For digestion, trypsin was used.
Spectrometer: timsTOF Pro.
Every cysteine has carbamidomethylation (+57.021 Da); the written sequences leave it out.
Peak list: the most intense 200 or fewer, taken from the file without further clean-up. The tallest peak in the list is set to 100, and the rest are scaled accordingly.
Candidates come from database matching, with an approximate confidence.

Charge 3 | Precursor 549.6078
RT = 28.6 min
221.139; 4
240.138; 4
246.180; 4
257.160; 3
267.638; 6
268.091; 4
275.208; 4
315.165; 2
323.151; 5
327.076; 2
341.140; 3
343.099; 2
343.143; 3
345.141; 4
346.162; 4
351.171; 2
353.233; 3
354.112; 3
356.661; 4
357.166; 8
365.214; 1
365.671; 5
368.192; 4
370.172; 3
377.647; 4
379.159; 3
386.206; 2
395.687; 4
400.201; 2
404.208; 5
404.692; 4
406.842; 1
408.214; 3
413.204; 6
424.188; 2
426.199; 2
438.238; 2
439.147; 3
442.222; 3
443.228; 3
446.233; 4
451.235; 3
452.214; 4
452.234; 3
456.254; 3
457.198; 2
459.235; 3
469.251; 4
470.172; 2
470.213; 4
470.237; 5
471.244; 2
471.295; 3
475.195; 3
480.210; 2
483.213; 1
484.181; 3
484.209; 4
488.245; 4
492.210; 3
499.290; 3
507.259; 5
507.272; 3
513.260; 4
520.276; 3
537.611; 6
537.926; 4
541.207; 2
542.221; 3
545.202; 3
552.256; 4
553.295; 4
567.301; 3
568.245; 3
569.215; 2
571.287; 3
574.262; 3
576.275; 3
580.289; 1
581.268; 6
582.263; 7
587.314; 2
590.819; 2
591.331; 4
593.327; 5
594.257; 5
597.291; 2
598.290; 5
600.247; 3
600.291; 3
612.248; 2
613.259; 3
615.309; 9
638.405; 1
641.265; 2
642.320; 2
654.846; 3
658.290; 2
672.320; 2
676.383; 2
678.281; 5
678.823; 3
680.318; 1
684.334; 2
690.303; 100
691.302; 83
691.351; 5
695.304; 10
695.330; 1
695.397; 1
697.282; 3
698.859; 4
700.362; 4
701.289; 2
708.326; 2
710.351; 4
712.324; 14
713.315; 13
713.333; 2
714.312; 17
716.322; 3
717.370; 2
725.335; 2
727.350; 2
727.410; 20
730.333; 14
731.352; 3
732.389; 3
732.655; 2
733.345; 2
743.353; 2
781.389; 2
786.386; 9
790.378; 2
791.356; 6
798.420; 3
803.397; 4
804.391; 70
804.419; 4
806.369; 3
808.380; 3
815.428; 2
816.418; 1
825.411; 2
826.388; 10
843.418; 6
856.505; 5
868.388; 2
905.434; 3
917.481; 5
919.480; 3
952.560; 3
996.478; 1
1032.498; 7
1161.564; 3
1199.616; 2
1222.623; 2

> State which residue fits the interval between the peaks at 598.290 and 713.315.
Measured gap 115.025 versus residue mass 115.027: a match to aspartate (D).

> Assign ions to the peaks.
y7-NH3 = 804.391; b6 = 713.315; b7 = 826.388; b6-H2O = 695.304; y9-NH3 = 1032.498; b5-NH3 = 581.268; y8-NH3 = 917.481; b5 = 598.290; b8^2 = 470.237; y4 = 507.259; b2 = 240.138; b7-H2O^2 = 404.692; y7-H2O = 803.397; b4-H2O = 452.214; y2 = 246.180; int TQD = 345.141; y6-NH3^2 = 346.162; y8-NH3^2 = 459.235; y5-H2O = 576.275; int LNSC = 475.195; b7-H2O = 808.380; b3-H2O = 351.171; y6 = 708.326; int LNS = 315.165; y12-H2O^2 = 695.330; y10-H2O^2 = 580.289

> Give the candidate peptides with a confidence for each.
1. [-17.0265]-QKETQDLLNSCTVK, very strong

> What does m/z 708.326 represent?
m/z 708.326 is identified as y6, representing the last 6 residues (NSCTVK), charge 1+.

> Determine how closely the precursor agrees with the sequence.
From the calculated m/z, 549.6067, an error of +2.1 ppm follows.